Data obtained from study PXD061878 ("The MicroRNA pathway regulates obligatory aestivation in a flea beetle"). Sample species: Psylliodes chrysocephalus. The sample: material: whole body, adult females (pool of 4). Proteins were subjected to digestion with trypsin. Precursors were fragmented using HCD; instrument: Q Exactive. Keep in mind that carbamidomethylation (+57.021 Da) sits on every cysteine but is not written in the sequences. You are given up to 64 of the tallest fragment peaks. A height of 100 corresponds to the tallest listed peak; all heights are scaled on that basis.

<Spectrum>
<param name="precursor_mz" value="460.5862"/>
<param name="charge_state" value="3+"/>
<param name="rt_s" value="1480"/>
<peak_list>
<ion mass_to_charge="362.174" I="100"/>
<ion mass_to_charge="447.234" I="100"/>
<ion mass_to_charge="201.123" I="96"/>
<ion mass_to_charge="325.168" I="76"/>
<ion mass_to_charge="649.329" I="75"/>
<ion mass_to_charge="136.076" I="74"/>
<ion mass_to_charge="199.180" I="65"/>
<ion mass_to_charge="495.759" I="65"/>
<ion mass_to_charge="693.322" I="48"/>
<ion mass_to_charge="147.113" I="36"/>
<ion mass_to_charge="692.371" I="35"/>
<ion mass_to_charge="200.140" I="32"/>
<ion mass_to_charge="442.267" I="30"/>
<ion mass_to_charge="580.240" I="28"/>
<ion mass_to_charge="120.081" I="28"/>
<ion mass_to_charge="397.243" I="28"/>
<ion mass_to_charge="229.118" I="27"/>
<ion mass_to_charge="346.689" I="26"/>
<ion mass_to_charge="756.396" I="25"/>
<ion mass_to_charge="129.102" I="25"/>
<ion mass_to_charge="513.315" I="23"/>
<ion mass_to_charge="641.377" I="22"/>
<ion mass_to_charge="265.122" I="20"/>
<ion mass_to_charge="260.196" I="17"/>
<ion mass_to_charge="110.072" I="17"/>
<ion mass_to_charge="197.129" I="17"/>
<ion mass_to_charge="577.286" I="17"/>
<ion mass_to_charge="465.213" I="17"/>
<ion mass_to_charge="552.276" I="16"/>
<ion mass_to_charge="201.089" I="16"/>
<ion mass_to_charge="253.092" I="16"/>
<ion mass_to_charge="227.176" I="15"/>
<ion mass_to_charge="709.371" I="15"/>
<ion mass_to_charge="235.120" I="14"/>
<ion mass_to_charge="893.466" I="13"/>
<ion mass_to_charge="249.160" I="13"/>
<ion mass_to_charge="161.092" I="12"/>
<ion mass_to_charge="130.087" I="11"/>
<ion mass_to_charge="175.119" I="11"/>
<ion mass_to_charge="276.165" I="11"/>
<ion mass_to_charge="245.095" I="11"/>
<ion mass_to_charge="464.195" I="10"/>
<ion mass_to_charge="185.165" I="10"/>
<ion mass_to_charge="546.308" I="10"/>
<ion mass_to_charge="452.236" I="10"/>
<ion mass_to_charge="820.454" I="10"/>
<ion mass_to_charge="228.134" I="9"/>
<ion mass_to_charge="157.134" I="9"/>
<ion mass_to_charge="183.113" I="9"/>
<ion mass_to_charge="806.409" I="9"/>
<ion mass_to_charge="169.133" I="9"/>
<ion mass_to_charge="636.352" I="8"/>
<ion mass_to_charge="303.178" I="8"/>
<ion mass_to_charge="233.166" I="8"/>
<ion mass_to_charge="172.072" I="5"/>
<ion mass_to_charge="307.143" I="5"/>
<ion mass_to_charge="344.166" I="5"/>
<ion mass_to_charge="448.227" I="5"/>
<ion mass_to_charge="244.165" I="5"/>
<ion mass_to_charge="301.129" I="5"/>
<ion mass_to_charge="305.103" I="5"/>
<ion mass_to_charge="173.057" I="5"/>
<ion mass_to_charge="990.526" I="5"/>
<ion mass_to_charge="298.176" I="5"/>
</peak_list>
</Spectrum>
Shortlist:
1. IIYPHDQPLAGR (99%)
Mods: none; Molecular formula: C63H98N18O17; Calculated monoisotopic mass: 1378.7357 Da; Precursor mass error: +0.8 ppm; Explained intensity: 31%; Backbone bonds with an ion: 8 of 11; Source protein: Sarcosine dehydrogenase (PSYICH_LOCUS4877, A0A9P0GBV2); Measured neutral mass: 1378.737 Da; Order taken from the database: P8-L9, A10-G11
Peak identities:
imm(H) 110.072
imm(Y) 136.076
y1 175.119
a2 199.180
b2 227.176
y3 303.178
y8++ 447.234
y9++ 495.759
y5 513.315
y10++ 577.286
y6 641.377
y7 756.396
y8 893.466
y9 990.526